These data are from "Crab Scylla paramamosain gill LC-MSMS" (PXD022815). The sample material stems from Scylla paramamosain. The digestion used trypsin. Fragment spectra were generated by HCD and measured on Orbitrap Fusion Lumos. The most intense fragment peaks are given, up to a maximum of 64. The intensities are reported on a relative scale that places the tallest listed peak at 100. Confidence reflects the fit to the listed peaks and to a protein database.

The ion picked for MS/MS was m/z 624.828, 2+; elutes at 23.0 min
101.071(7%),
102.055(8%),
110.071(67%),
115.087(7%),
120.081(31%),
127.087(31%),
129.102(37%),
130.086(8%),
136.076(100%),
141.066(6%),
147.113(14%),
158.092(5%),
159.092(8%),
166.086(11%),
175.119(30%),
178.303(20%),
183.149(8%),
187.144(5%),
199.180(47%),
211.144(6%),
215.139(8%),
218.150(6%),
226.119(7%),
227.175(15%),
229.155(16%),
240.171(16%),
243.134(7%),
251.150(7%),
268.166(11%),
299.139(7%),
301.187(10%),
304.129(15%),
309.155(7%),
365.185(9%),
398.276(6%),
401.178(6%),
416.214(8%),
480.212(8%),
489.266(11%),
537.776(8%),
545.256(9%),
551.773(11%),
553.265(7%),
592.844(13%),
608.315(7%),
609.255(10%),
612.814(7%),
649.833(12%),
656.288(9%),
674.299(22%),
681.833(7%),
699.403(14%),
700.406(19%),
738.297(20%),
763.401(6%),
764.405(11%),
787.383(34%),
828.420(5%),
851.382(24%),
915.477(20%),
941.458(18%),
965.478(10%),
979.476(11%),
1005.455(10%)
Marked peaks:
102.055,E immonium
129.102,y1-H2O
130.086,y1-NH3
147.113,y1
199.180,a2
218.150,y2
227.175,b2
301.187,y3-CH4SO
365.185,y3
398.276,b3
416.214,y4-CH4SO
480.212,y4
545.256,y5-CH4SO
551.773,b9++
609.255,y5
674.299,y6-CH4SO
738.297,y6
787.383,y7-CH4SO
851.382,y7
1005.455,y8-NH3
Interpretation: IIK(carb)LEEDM(ox)AK [90%]
Calculated monoisotopic mass: 1247.6431 Da; Intensity explained: 33%; Protein: Protein disulfide-isomerase (O3P69_013689, A0AAW0SPC2); Residues: 317-326; Species: Scylla paramamosain; Order not fixed by the main ion series: none